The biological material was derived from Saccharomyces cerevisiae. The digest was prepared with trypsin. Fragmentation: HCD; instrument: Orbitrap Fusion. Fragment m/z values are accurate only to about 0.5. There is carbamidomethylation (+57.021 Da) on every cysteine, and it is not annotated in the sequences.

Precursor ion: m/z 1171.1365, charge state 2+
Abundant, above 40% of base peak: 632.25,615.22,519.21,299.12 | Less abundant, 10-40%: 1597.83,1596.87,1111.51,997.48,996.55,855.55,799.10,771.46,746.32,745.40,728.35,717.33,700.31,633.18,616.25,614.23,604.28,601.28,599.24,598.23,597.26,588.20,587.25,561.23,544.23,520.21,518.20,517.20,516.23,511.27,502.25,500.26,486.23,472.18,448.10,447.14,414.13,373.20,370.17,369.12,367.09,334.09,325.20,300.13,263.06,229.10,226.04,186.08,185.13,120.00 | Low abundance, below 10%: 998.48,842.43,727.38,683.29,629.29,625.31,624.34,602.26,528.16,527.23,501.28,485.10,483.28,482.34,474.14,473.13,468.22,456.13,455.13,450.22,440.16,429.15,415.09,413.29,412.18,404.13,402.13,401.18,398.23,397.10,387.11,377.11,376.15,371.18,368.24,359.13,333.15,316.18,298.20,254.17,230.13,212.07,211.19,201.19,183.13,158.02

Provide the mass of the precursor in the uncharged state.
It is 2340.258 Da, since (m/z − 1.00728) × 2 gives that value.

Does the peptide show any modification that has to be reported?
Yes, specifically a heavy SILAC label on K21.

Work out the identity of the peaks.
226.04 → y2 +AK(+8)
373.20 → y3 +F
486.23 → y4 +L
599.24 → y5 +L
771.46 → y7 +TA
996.55 → y9 +PQ
1596.87 → y14
799.10 → y14++
855.55 → y15++ +I
186.08 → b2 +NA
299.12 → b3 +I
414.13 → b4 +D
561.23 → b5 +F
632.25 → b6 +A
745.40 → b7 +I
842.43 → b8 +P
468.22 → y4-H2O
397.10 → b4-NH3
544.23 → b5-NH3
614.23 → b6-H2O
615.22 → b6-NH3
727.38 → b7-H2O
728.35 → b7-NH3
158.02 → a2
604.28 → a6
717.33 → a7
120.00 → imm F
415.09 → b4 13C
616.25 → b6-NH3 13C
633.18 → b6 13C
746.32 → b7 13C
997.48 → y9 13C
1597.83 → y14 13C

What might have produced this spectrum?
NAIDFAIPLFNEPQTALLFAK(+8), probability 98%

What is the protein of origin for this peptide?
Carbamoyl phosphate synthase arginine-specific large chain (CPA2, P03965), residues 1062 to 1082.

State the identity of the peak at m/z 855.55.
m/z 855.55 is labelled y15++, which refers to the last 15 residues (IPLFNEPQTALLFAK), charge 2+.